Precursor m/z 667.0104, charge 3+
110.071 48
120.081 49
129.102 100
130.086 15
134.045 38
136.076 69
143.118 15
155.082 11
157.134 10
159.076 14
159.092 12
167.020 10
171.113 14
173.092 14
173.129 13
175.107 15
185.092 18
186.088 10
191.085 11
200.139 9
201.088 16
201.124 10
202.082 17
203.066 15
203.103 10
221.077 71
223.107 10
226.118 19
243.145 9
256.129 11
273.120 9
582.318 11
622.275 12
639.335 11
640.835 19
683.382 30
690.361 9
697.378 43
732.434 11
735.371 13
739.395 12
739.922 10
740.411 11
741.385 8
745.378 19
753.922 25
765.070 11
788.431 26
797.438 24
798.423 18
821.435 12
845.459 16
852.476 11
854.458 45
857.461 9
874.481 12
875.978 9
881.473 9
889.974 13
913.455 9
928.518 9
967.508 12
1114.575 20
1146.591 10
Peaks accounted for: 221.077 y2, 136.076 immonium Y, 120.081 immonium F, 854.458 b14^2+, 697.378 b11^2+, 134.045 y1, 788.431 b13-H2O^2+, 753.922 b12^2+, 797.438 b13^2+, 745.378 y13-NH3^2+, 640.835 b10^2+, 202.082 internal-SN, 845.459 b14-H2O^2+, 203.066 y2-H2O, 159.076 internal-AS, 735.371 b6, 889.974 b15^2+, 173.129 internal-IS-CO, 223.107 a2, 201.124 internal-IS, 186.088 internal-NA, 243.145 internal-NK, 881.473 b15-NH3^2+, 273.120 internal-SNA
Best candidate: YSNKEIFLRELISNASD (near certain)
Mods: none
Elemental formula: C88H139N23O30
Theoretical neutral mass: 1998.0058 Da
Precursor error: +1.8 ppm
Intensity explained: 48%
Residues the ladder does not order: Y1-I6, F7-E10

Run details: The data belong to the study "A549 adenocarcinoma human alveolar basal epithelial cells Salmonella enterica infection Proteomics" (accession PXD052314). Species listed for the study: Escherichia coli and Homo sapiens. The sample: strain: A549; material: cells. Proteolytic digestion was not part of the sample preparation. For these measurements the instrument was Orbitrap Exploris 480 and fragmentation was done by HCD.